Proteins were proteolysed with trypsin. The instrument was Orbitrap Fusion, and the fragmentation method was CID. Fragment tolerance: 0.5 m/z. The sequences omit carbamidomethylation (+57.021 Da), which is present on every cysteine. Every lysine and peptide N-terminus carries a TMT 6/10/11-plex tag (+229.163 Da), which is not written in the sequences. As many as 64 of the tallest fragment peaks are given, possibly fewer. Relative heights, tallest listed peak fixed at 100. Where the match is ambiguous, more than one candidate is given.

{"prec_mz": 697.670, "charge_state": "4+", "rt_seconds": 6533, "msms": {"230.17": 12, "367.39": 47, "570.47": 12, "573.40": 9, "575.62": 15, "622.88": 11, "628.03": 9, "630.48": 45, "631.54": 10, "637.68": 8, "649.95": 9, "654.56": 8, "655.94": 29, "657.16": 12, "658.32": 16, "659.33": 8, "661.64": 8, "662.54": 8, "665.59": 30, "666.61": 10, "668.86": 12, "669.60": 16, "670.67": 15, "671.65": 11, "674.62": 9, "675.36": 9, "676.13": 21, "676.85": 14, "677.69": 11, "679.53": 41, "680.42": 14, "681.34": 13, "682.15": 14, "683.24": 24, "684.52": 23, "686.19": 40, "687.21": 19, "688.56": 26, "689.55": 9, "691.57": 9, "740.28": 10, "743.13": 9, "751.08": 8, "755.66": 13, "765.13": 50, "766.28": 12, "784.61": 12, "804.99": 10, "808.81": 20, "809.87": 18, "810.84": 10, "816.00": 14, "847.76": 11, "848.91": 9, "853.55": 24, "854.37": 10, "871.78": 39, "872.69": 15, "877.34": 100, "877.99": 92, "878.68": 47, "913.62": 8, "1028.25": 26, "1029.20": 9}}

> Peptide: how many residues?
Residues: 16.

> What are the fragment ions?
367.39 is y2^2+, 570.47 is b3, 630.48 is y7^2+, 765.13 is b9^2+, 784.61 is b5, 913.62 is y10-18^2+, 1028.25 is b14^2+

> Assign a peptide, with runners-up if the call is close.
LNLLTCQVKPNAEDKK - 99%

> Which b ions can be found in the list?
b3, b5, b9 and b14.

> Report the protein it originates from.
Arf-GAP with SH3 domain, ANK repeat and PH domain-containing protein 1 (ASAP1, Q9ULH1), residues 368 to 383.

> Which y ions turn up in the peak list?
y2 and y7.